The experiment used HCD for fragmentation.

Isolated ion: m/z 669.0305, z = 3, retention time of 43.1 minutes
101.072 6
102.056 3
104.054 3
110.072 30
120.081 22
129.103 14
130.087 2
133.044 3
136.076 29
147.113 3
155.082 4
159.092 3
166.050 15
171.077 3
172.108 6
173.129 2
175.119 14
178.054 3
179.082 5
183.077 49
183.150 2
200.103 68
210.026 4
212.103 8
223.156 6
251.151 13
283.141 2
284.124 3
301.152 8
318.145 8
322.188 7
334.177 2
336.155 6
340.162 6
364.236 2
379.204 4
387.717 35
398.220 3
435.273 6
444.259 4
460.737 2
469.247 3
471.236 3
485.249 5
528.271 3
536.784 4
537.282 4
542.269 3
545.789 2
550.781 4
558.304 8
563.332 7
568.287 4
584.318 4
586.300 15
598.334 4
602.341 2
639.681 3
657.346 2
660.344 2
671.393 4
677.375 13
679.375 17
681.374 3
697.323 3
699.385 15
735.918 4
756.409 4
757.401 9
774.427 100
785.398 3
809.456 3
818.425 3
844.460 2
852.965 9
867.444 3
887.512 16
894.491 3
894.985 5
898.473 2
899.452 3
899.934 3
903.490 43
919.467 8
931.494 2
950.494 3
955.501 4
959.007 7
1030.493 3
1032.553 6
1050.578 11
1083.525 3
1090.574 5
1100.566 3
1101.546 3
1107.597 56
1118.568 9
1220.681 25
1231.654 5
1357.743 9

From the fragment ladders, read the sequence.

Charge 3+ and m/z 669.0305 put the neutral mass of the precursor at 2004.070 Da.

y ladder, starting at 19.018 for water plus a proton, read from the C-terminus:
y1 175.119: +156.101 = R
y2 322.188: +147.069 = F
y3 435.273: +113.085 = L/I
y4 563.332: +128.059 = Q
y5 677.375: +114.043 = N
y6 774.427: +97.052 = P
y7 887.512: +113.085 = L/I
y8 1050.578: +163.066 = Y
y9 1107.597: +57.019 = G
y10 1220.681: +113.084 = L/I
y11 1357.743: +137.062 = H
Beyond the last y ion, up to the whole peptide (MH+): 647.33 = a stretch that the mass alone does not identify

b ions: N-terminus first, starting mass one proton (1.007):
b2 200.103: +199.096 = a gap, perhaps A + Q
b3 301.152: +101.049 = T
b ion 785.398: +484.246 = a stretch that the mass alone does not identify
b ion 898.473: +113.075 = L/I
b ion 955.501: +57.028 = G
b ion 1118.568: +163.067 = Y
b ion 1231.654: +113.086 = L/I

The complement of y 1357.743 lies 347.19 from b 301.152: a stretch that the mass alone does not identify

Result: {199.096}T{347.19}HLGYLPNQLFR, incomplete where a mass is shown. Mass does not tell L from I, so L stands for either.

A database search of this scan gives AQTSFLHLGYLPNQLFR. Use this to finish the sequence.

Gap 199.096 -> AQ (199.096)
Gap 347.19 -> SFL (347.185)
Total: 2004.058 Da calculated, 2004.070 Da from the precursor.

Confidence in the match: 0.99
Assignments: immonium Q = 101.072, immonium H = 110.072, immonium F = 120.081, immonium Y = 136.076, a2+ = 172.108, y1+ = 175.119, b2-NH3+ = 183.077, b2+ = 200.103, int. PN = 212.103, int. LH-CO = 223.156, int. LH = 251.151, b3-H2O+ = 283.141, b3-NH3+ = 284.124, b3+ = 301.152, int. TSF-H2O = 318.145, y2+ = 322.188, int. LGY = 334.177, int. TSF = 336.155, int. PNQ = 340.162, int. LHL = 364.236, y6-NH3++ = 379.204, y6++ = 387.717, int. FLH = 398.220, y3+ = 435.273, y7++ = 444.259, b9-H2O++ = 469.247, int. HLGY = 471.236, int. SFLH = 485.249, y9-NH3++ = 545.789, b10-H2O++ = 550.781, y4+ = 563.332, y5-NH3+ = 660.344, y5+ = 677.375, y11++ = 679.375, y12++ = 735.918, y6-NH3+ = 757.401, y6+ = 774.427, b7+ = 785.398, y13++ = 809.456, y14-NH3++ = 844.460, y14++ = 852.965, y7+ = 887.512, y15-H2O++ = 894.491, y15-NH3++ = 894.985, b8+ = 898.473, y15++ = 903.490, b9+ = 955.501, y16-NH3++ = 959.007, y8+ = 1050.578, y9-NH3+ = 1090.574, b10-NH3+ = 1101.546, y9+ = 1107.597, b10+ = 1118.568, y10+ = 1220.681, b11+ = 1231.654, y11+ = 1357.743